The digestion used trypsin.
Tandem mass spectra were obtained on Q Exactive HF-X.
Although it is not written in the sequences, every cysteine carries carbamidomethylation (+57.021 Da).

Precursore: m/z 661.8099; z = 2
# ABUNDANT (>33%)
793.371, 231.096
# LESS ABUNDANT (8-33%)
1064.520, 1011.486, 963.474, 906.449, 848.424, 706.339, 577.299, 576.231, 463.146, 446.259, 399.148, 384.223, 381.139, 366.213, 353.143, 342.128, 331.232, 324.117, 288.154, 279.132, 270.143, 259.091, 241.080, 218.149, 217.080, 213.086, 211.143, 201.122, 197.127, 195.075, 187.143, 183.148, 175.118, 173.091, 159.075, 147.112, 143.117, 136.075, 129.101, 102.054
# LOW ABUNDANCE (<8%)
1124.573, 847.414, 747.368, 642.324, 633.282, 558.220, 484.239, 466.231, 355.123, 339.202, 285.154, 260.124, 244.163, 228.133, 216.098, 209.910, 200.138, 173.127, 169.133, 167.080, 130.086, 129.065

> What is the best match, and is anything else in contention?
EETGISEMDIAK
Match confidence: almost certain

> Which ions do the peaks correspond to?
y1 147.112
y2 218.149
y3 331.232
y4 446.259
y5 577.299
y6 706.339
y7 793.371
y8 906.449
y9 963.474
y10 1064.520
b2 259.091
y1-H2O 129.101
y1-NH3 130.086
y2-H2O 200.138
y2-NH3 201.122
b2-H2O 241.080
b3-H2O 342.128
b4-H2O 399.148
a1 102.054
a2 231.096
TG internal 159.075
SE internal 217.080
SEMD internal 463.146

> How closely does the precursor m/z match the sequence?
Compared with the calculated m/z (661.8109), the error amounts to -1.4 ppm.

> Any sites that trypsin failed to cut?
Missed cleavages: none.

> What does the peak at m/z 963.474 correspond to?
Peak at m/z 963.474, assigned y9: the last 9 residues (GISEMDIAK), charge 1+.

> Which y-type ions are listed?
y1, y2, y3, y4, y5, y6, y7, y8, y9 and y10.